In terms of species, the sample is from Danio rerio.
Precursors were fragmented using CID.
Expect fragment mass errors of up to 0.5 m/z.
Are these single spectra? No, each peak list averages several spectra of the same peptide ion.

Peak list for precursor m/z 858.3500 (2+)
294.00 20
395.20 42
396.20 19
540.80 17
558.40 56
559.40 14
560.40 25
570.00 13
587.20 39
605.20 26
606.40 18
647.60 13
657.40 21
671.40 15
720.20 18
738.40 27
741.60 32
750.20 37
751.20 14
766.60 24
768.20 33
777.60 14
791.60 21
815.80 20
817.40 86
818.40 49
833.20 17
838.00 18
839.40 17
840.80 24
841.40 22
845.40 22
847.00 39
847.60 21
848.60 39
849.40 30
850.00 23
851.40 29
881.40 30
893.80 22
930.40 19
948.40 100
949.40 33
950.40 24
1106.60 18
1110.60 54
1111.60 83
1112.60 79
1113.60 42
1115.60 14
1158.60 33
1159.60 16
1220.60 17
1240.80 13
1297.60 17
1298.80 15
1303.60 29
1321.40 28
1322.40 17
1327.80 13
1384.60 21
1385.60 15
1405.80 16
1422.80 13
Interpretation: TDDSGEYMC(+57.02)VYTFK
Assignment confidence: 0.99
Formula: C74H106N16O27S2; Monoisotopic mass: 1714.6855 Da; Explained intensity: 48%; Cleavages seen: 9 of 13; Order not fixed by the main ion series: T1-D3, G5-E6, F13-K14
Peak labels: {"294.00": "y2", "395.20": "y3", "558.40": "y4", "657.40": "y5", "817.40": "y6", "948.40": "y7", "1111.60": "y8", "1297.60": "y10", "1384.60": "y11", "605.20": "b6", "768.20": "b7", "1158.60": "b10", "1321.40": "b11", "930.40": "y7-H2O", "587.20": "b6-H2O", "881.40": "b8-H2O", "1303.60": "b11-H2O", "750.20": "y12++ or b7-H2O", "559.40": "y4 isotope", "818.40": "y6 isotope", "949.40": "y7 isotope", "1159.60": "b10 isotope", "1322.40": "b11 isotope", "1385.60": "y11 isotope"}